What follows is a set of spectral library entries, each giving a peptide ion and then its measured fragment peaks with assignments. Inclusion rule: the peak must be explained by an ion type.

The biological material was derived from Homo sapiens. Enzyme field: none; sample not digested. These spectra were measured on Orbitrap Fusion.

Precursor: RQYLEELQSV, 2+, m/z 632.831
<pre>
	102.055/15 (imm(E))
	118.086/12 (y1)
	136.076/15 (imm(Y))
	205.118/27 (y2)
	333.179/12 (y3)
	448.228/10 (b3)
	530.776/15 (b8++)
	662.364/13 (a5)
	673.328/14 (b5-NH3)
	690.362/22 (b5)
	791.407/30 (a6)
	819.402/100 (b6)
	932.485/68 (b7)
	1032.551/17 (a8)
	1060.546/87 (b8)
	1147.574/73 (b9)
</pre>
Assignment confidence: firm, 99%

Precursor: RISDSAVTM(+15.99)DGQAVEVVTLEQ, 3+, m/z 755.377
<pre>
	130.050/25 (y1-NH3)
	147.076/55 (y1)
	171.111/9 (internal AV)
	183.113/8 (internal IS-H2O)
	201.124/8 (internal IS)
	215.139/8 (internal TL)
	229.118/7 (internal VE)
	258.108/36 (y2-H2O)
	276.119/31 (y2)
	364.117/10 (internal TM(+15.99)D)
	472.252/11 (b4)
	480.232/9 (b9-H2O++)
	490.251/26 (y4)
	589.321/9 (y5)
	602.326/17 (a6)
	630.321/31 (b6)
	666.303/10 (b13-NH3++)
	701.394/31 (a7)
	724.347/20 (b14++)
	729.388/97 (b7)
	817.432/10 (y7)
	830.434/22 (b8)
	938.458/13 (b18++)
	977.474/13 (b9)
	1092.505/20 (b10)
	1277.577/43 (b12)
	1348.616/76 (b13)
	1447.699/13 (b14)
	1576.728/63 (b15)
	1675.794/47 (b16)
	1774.862/55 (b17)
	1857.894/45 (b18-H2O)
	1875.908/65 (b18)
	1970.983/100 (b19-H2O)
	1988.995/49 (b19)
	2264.119/54 (prec)
</pre>
Assignment confidence: firm, 99%